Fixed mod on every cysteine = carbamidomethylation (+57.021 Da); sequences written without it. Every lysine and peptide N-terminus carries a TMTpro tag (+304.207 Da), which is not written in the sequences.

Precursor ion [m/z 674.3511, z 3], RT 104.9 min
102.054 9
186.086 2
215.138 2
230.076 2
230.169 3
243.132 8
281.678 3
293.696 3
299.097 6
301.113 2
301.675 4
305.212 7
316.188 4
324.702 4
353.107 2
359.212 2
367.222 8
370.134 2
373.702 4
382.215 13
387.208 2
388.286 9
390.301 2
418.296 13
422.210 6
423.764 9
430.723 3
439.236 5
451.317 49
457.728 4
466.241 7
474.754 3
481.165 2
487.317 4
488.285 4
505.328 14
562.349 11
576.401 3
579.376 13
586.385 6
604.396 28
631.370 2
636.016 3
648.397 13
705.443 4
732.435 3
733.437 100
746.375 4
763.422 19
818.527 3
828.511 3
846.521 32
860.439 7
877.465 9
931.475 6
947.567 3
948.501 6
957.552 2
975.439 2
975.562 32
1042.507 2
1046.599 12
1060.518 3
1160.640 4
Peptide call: LSVELEANDS[+79.9663]QK
Confidence: firm, 99%
Modified residues: phosphorylation on S10; Theoretical neutral mass: 2020.0375 Da; Matched intensity: 81%; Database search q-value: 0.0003; Observed mass: 2020.031 Da; Order not shown by the fragments: none
Peak labels: 102.054: imm(E), 186.086: internal-AN, 215.138: internal-EL-CO, 230.076: internal-ND, 243.132: internal-EL, 281.678: y(2)-NH3²⁺, 301.113: internal-AND, 305.212: cleaved tag, 324.702: y(3)-H3PO4²⁺, 382.215: y(4)-H3PO4²⁺, 390.301: a(1), 418.296: b(1), 439.236: y(5)-H3PO4²⁺, 451.317: y(1), 474.754: y(6)-H3PO4²⁺, 487.317: b(2)-H2O, 505.328: b(2), 562.349: y(2)-NH3, 576.401: a(3), 579.376: y(2), 586.385: b(3)-H2O, 604.396: b(3), 648.397: y(3)-H3PO4, 705.443: a(4), 733.437: b(4), 746.375: y(3), 763.422: y(4)-H3PO4, 818.527: a(5), 828.511: b(5)-H2O, 846.521: b(5), 877.465: y(5)-H3PO4, 947.567: a(6), 948.501: y(6)-H3PO4, 957.552: b(6)-H2O, 975.439: y(5), 975.562: b(6), 1046.599: b(7), 1160.640: b(8)

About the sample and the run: Recorded for this sample: fraction: 6. The protein sample was treated with trypsin for digestion. Fragmentation used: HCD.